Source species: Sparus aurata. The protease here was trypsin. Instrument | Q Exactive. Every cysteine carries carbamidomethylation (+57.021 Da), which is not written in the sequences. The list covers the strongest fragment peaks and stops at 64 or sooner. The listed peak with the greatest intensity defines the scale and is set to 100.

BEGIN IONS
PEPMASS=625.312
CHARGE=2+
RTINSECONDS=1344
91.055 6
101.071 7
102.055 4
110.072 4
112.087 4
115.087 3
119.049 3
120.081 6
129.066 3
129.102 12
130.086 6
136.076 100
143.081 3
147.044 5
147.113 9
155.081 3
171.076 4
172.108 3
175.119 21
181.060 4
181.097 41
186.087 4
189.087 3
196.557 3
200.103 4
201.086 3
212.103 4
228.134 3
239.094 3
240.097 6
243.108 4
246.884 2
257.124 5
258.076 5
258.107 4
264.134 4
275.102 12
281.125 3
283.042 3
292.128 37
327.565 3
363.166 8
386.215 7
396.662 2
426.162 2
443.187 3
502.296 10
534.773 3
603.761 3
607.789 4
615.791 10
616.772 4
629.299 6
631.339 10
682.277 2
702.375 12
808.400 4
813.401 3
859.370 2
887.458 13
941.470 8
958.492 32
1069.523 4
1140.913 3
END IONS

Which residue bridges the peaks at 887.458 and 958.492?
The gap equals 71.034 and corresponds to alanine (A), which has a residue mass of 71.037.

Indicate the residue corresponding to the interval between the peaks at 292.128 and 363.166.
The separation is 71.038, consistent with alanine (A) at residue mass 71.037.

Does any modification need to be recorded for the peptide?
No reportable modification.

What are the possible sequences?
YQAGQAENQIK
How sure: secure, 99%

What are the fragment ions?
147.113 y1; 502.296 y4; 631.339 y5; 702.375 y6; 887.458 y8; 958.492 y9; 292.128 b2; 363.166 b3; 129.102 y1-18; 130.086 y1-17; 813.401 y7-17; 941.470 y9-17; 1069.523 y10-17; 534.773 y10-18(2+); 275.102 b2-17; 264.134 a2; 129.066 AG internal; 172.108 QA-28 internal; 186.087 GQ internal; 200.103 QA internal; 201.086 AE internal; 243.108 NQ internal; 257.124 QAG internal; 443.187 QAEN internal; 101.071 imm Q; 102.055 imm E; 136.076 imm Y

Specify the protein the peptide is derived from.
Tripartite motif containing 35-28 (trim35-28, A0A671WH86), residues 174 to 184.

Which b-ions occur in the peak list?
b2 and b3.